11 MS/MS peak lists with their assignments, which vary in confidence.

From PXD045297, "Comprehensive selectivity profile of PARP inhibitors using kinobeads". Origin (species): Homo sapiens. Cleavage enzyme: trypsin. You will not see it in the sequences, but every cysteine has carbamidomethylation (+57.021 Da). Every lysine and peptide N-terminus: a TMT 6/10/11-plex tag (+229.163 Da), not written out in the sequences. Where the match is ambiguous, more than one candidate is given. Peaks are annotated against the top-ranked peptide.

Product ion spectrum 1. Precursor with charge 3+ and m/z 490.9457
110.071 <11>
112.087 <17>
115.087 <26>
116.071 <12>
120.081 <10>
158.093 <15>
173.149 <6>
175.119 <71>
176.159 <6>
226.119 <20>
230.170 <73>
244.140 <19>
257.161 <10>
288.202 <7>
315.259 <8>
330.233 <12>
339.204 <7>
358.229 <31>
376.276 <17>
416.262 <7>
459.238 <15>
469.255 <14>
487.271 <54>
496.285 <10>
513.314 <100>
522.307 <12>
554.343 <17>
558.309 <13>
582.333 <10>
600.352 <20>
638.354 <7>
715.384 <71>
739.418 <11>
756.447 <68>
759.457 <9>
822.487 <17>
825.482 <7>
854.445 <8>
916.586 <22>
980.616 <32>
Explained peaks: 112.087 (R-NH3 immonium), 158.093 (y1-NH3), 175.119 (y1), 226.119 (PQ internal), 230.170 (intact tag), 244.140 (SR internal), 257.161 (y4++), 288.202 (y2), 330.233 (a1), 339.204 (PQL internal), 358.229 (b1), 416.262 (y3), 469.255 (SRPQ internal), 487.271 (b2), 496.285 (y4-NH3), 513.314 (y4), 600.352 (b3), 715.384 (b4), 739.418 (y6-NH3), 756.447 (y6), 854.445 (y7-NH3)
Candidate: QELDSRPQLR (prob. 99%)
Error: -0.0 ppm | Bonds covered: 8 of 9 | Source protein: Isochorismatase domain-containing protein 2 (ISOC2, Q96AB3)

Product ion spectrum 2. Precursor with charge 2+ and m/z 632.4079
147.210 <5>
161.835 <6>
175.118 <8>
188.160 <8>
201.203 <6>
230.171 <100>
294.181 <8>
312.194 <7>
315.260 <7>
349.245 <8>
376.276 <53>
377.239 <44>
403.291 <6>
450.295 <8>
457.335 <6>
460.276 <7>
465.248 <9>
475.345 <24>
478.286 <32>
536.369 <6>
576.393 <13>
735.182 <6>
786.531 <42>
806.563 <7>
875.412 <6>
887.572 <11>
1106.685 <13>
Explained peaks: 230.171 (intact tag), 294.181 (TPL-H2O internal), 312.194 (TPL internal), 349.245 (a1), 376.276 (y1), 377.239 (b1), 450.295 (a2), 457.335 (y2-H2O), 460.276 (b2-H2O), 475.345 (y2), 478.286 (b2), 576.393 (y3), 786.531 (y5), 887.572 (y6)
Candidate: FTPLTVK (prob. 99%)
Error: +0.7 ppm | Bonds covered: 5 of 6 | Source protein: Eukaryotic translation initiation factor 3 subunit F (EIF3F, O00303)

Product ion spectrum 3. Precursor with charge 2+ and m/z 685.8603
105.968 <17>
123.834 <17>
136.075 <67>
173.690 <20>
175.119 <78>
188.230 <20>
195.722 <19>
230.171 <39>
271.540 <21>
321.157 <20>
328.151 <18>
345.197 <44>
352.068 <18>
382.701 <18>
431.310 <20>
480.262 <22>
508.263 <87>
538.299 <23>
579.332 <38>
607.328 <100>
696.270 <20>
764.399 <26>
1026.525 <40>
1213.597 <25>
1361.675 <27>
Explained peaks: 136.075 (Y immonium), 175.119 (y1), 230.171 (intact tag), 321.157 (y2-NH3), 328.151 (PET internal), 345.197 (b1), 382.701 (y6++), 480.262 (a2), 508.263 (b2), 538.299 (y4), 579.332 (a3), 607.328 (b3), 764.399 (y6), 1026.525 (y8)
Candidate: DYVPETVYR (prob. 98%)
Error: -1.5 ppm | Bonds covered: 5 of 8 | Source protein: Glycogen synthase kinase-3 beta (GSK3B, P49841)

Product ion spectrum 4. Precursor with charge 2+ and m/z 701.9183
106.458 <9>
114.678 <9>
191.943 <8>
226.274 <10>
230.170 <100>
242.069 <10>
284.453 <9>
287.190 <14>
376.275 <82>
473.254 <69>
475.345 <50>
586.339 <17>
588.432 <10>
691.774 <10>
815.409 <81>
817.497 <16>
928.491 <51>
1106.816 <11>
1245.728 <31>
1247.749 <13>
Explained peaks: 230.170 (intact tag), 287.190 (b1), 376.275 (y1), 473.254 (b3), 475.345 (y2), 586.339 (b4), 588.432 (y3), 815.409 (b6), 817.497 (y5), 928.491 (b7)
Candidate: GADLNN(+0.98)IVK (prob. 80%); else GADLN(+0.98)NIVK (prob. 15%)

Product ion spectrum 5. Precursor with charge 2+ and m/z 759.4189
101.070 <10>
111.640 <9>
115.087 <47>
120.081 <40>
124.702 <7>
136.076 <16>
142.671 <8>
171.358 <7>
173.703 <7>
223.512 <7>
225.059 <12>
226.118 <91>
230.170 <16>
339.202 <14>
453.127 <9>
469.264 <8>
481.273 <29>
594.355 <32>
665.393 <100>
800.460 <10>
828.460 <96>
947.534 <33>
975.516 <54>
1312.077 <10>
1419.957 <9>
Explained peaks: 101.070 (Q immonium), 120.081 (F immonium), 136.076 (Y immonium), 226.118 (PQ internal), 230.170 (intact tag), 339.202 (PQI internal), 481.273 (b2), 594.355 (b3), 665.393 (b4), 800.460 (a5), 828.460 (b5), 947.534 (a6), 975.516 (b6)
Candidate: HNIAYFPQIVS (prob. 98%)
Error: -0.6 ppm | Bonds covered: 5 of 10 | Source protein: Isochorismatase domain-containing protein 2 (ISOC2, Q96AB3)

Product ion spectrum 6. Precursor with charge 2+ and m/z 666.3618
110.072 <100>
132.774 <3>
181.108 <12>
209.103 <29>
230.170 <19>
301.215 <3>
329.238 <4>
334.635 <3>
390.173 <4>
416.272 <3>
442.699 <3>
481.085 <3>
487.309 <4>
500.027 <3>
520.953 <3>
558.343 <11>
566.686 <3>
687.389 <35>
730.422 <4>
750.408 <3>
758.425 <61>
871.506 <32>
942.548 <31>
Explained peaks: 110.072 (H immonium), 181.108 (AH-CO internal), 209.103 (AH internal), 230.170 (intact tag), 329.238 (b1), 390.173 (y3), 416.272 (b2), 487.309 (b3), 558.343 (b4), 687.389 (b5), 758.425 (b6), 871.506 (b7), 942.548 (b8)
Candidate: VSAAEALAHAY (prob. 99%)
Error: +0.5 ppm | Bonds covered: 8 of 10 | Source protein: Mitogen-activated protein kinase 11 (MAPK11, Q15759)

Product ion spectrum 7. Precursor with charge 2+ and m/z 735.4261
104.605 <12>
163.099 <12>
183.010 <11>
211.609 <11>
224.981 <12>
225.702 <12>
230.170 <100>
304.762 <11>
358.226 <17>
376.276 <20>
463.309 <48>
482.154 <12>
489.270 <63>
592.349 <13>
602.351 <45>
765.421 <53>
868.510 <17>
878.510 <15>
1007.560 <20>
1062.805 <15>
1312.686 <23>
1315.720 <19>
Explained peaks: 230.170 (intact tag), 358.226 (b2), 376.276 (y1), 463.309 (y2), 489.270 (b3), 592.349 (y3), 602.351 (b4), 765.421 (b5), 868.510 (y5), 878.510 (b6), 1007.560 (b7)
Candidate: AGMLYLESK (prob. 99%)
Error: +0.8 ppm | Bonds covered: 7 of 8 | Source protein: Tyrosine-protein kinase Fer (FER, P16591)

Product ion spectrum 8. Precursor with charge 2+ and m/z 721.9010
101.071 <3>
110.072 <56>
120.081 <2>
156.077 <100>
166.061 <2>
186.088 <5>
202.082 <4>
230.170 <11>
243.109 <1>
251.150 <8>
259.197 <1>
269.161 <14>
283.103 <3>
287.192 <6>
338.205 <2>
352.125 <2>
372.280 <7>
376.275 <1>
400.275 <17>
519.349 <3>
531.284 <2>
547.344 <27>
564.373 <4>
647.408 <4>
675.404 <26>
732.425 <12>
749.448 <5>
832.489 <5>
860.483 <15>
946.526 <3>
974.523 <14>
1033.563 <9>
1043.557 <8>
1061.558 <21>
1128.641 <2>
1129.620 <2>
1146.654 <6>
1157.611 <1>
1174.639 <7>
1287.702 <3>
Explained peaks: 101.071 (Q immonium), 110.072 (H immonium), 120.081 (F immonium), 156.077 (y1), 186.088 (QG internal), 202.082 (NS internal), 230.170 (intact tag), 243.109 (QN internal), 251.150 (y2-H2O), 259.197 (a1), 269.161 (y2), 287.192 (b1), 372.280 (a2), 400.275 (b2), 519.349 (a3), 547.344 (b3), 647.408 (a4), 675.404 (b4), 732.425 (b5), 832.489 (a6), 860.483 (b6), 946.526 (a7), 974.523 (b7), 1033.563 (a8), 1061.558 (b8), 1146.654 (a9), 1157.611 (b9-NH3), 1174.639 (b9)
Candidate: GLFQGQNSLLH (prob. 99%)
Error: -0.4 ppm | Bonds covered: 10 of 10 | Source protein: Isochorismatase domain-containing protein 2 (ISOC2, Q96AB3)

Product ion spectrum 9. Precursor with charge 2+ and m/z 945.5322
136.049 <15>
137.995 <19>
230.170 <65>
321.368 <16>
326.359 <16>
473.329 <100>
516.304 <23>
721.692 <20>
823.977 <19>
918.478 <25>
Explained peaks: 230.170 (intact tag), 473.329 (y2), 516.304 (b3), 918.478 (b7)
Candidate: SAQLSSDVAVETPK (prob. 60%); else other (prob. 40%)

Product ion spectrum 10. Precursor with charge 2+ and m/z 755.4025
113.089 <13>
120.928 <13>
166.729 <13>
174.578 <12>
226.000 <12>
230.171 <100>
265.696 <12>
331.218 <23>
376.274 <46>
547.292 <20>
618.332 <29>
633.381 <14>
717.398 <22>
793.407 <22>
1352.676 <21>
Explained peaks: 230.171 (intact tag), 331.218 (b1), 376.274 (y1), 547.292 (b3), 618.332 (b4), 633.381 (y3), 717.398 (b5), 793.407 (y4)
Candidate: TSEAVCQEK (prob. 99%)
Error: -0.4 ppm | Bonds covered: 6 of 8 | Source protein: TRAF family member-associated NF-kappa-B activator (TANK, Q92844)

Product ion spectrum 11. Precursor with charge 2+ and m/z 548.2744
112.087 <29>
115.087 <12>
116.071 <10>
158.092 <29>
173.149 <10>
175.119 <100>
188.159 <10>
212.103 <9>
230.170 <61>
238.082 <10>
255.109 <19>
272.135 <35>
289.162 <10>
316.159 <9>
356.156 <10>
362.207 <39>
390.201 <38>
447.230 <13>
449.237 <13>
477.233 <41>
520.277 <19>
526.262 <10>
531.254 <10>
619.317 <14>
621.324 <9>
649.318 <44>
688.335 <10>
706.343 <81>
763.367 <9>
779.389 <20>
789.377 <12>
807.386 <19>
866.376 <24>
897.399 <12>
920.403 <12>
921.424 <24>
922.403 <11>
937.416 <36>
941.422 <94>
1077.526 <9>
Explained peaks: 112.087 (R-NH3 immonium), 158.092 (y1-NH3), 175.119 (y1), 230.170 (intact tag), 272.135 (y2-NH3), 289.162 (y2), 362.207 (a1), 390.201 (b1), 447.230 (y4), 449.237 (a2), 477.233 (b2), 520.277 (a3), 531.254 (y5-NH3), 619.317 (y6), 621.324 (a4), 649.318 (b4), 688.335 (b5-H2O), 706.343 (b5), 779.389 (a6), 789.377 (b6-H2O), 807.386 (b6), 921.424 (b7)
Candidate: CSATGTNR (prob. 99%)
Error: +0.1 ppm | Bonds covered: 6 of 7 | Source protein: Protease 1 (P15636)